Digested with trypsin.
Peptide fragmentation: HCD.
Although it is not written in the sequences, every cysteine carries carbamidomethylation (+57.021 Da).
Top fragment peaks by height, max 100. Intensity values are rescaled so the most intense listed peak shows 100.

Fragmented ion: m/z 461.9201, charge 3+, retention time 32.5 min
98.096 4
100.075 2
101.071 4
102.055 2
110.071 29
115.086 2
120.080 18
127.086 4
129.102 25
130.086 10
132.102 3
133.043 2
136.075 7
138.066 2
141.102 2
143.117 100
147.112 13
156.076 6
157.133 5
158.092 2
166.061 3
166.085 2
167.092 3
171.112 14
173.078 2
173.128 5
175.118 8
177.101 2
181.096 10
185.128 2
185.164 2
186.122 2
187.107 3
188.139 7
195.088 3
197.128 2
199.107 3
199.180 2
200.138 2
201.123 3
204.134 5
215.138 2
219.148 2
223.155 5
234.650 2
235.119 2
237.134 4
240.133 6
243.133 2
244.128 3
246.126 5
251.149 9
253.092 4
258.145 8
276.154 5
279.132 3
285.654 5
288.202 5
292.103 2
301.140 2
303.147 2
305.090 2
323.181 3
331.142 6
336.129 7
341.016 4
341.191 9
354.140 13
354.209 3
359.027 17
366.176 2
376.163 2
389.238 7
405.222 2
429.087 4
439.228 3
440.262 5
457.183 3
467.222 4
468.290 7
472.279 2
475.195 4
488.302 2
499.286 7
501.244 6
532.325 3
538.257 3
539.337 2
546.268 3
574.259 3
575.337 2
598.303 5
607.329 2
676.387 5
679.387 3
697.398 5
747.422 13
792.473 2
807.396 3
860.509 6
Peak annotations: 147.112 [y1] | 276.154 [y2] | 389.238 [y3] | 488.302 [y4] | 575.337 [y5] | 676.387 [y6] | 747.422 [y7] | 860.509 [y8] | 499.286 [y9++] | 607.329 [y11++] | 171.112 [b2] | 129.102 [y1-H2O] | 130.086 [y1-NH3] | 258.145 [y2-H2O] | 143.117 [a2] | 336.129 [internal-TDH-H2O] | 354.140 [internal-TDH] | 366.176 [internal-DHL] | 467.222 [internal-TDHL] | 102.055 [imm(E)] | 110.071 [imm(H)]
Top hit: AVTDHLATSVLEK
Estimated confidence: 99%
Modified residues: none | Formula: C60H102N16O21 | Theoretical neutral mass: 1382.7405 Da | Precursor error: -1.5 ppm | Bonds covered: 10 of 12 | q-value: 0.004 | Observed mass: 1382.738 Da | Specificity: one end was not made by the enzyme | Residues the ladder does not order: A1-V2, T3-D4